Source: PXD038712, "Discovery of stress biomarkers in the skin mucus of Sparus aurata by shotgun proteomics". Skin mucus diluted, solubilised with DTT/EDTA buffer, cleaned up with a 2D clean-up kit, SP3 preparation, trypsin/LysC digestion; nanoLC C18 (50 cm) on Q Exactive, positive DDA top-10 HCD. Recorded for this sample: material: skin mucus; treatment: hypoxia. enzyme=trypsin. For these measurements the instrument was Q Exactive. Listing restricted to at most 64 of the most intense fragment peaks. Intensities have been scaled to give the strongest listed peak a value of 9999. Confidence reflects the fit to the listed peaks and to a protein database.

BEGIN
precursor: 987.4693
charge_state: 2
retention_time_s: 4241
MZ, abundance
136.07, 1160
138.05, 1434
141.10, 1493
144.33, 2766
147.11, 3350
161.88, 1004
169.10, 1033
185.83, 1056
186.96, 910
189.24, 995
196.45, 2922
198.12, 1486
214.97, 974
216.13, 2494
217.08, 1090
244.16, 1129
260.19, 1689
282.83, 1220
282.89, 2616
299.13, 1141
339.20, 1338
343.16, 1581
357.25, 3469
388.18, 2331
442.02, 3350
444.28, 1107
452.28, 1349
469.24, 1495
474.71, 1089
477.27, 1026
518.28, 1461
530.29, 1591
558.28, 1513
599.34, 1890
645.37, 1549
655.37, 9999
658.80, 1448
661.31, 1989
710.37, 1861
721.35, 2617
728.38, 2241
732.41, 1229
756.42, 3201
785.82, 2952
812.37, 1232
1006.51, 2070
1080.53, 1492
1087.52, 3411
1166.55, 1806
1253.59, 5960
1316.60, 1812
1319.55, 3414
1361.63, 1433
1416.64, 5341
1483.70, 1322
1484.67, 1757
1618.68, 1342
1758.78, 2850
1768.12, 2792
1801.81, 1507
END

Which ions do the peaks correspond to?
y6 655.37, y11 1253.59, y12 1416.64, y3 357.25, b12 1319.55, y1 147.11, y7 756.42, y16 1758.78, b7 721.35, b2 216.13, b4 388.18, y9 1006.51, y10 1166.55, y2 260.19, a6 530.29, int(GDGL) 343.16, b6 558.28, b2-18 198.12, imm Y 136.07, int(PNS) 299.13, y4 444.28

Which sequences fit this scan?
SKGDGLYSC(cam)SYTPNSPLK
Probability correct: 0.99

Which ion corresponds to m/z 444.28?
m/z 444.28 is assigned as y4, that is, the last 4 residues (SPLK), charge 1+.

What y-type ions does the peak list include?
y1, y2, y3, y4, y6, y7, y9, y10, y11, y12 and y16.

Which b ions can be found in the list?
b2, b4, b6, b7 and b12.

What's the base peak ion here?
That peak, m/z 655.37, is y6: the last 6 residues (PNSPLK), charge 1+.